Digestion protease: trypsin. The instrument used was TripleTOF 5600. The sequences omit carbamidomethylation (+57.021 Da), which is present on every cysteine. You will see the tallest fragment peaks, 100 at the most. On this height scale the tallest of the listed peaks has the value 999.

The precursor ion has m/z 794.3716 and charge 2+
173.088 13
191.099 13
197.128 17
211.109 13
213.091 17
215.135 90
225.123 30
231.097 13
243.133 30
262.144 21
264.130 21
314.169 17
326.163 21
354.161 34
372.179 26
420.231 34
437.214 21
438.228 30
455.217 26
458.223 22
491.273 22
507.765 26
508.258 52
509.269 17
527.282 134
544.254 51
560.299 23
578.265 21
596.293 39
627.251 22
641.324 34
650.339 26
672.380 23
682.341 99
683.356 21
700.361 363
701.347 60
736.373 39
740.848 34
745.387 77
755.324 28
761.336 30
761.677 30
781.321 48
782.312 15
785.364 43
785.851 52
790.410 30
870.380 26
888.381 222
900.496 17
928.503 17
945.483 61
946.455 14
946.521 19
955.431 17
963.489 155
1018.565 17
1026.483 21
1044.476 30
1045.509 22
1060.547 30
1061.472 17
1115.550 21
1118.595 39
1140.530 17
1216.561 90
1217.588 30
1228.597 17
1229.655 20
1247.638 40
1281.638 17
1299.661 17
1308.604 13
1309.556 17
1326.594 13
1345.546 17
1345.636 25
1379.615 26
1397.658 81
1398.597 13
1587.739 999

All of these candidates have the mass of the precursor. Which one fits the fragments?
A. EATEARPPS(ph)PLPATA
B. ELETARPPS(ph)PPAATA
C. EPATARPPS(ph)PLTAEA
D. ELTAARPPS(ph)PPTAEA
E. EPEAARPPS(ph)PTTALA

ELETARPPS(ph)PPAATA (B).

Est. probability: 99%
Interpreted peaks:
| m/z | ion |
|---|---|
| 191.10 | y2 |
| 215.14 | a2 |
| 225.12 | b2-H2O |
| 231.10 | ET internal |
| 243.13 | b2 |
| 262.14 | y3 |
| 354.16 | b3-H2O |
| 372.18 | b3 |
| 455.22 | b4-H2O |
| 509.27 | y6-H2O |
| 527.28 | y6 |
| 544.25 | b5 |
| 596.29 | y7-H3PO4 |
| 627.25 | PPS(ph)PPA internal |
| 650.34 | b13-H3PO4 2+ |
| 682.34 | b6-H2O |
| 700.36 | b6 |
| 740.85 | b14-H2O 2+ |
| 745.39 | precursor-H3PO4 2+ |
| 785.36 | precursor-H2O 2+ |
| 785.85 | precursor-NH3 2+ |
| 790.41 | y9-H3PO4 |
| 870.38 | y9-H2O |
| 888.38 | y9 |
| 946.52 | y10-H3PO4 |
| 963.49 | b9-H3PO4 |
| 1026.48 | y10-H2O |
| 1044.48 | y10 |
| 1060.55 | b10-H3PO4 |
| 1061.47 | b9 |
| 1118.60 | y12-H3PO4 |
| 1140.53 | b10-H2O |
| 1216.56 | y12 |
| 1247.64 | y13-H3PO4 |
| 1299.66 | b13-H3PO4 |
| 1308.60 | b12-H2O |
| 1309.56 | b12-NH3 |
| 1326.59 | b12 |
| 1345.64 | y13 |
| 1379.62 | b13-H2O |
| 1397.66 | b13 |
| 1587.74 | precursor |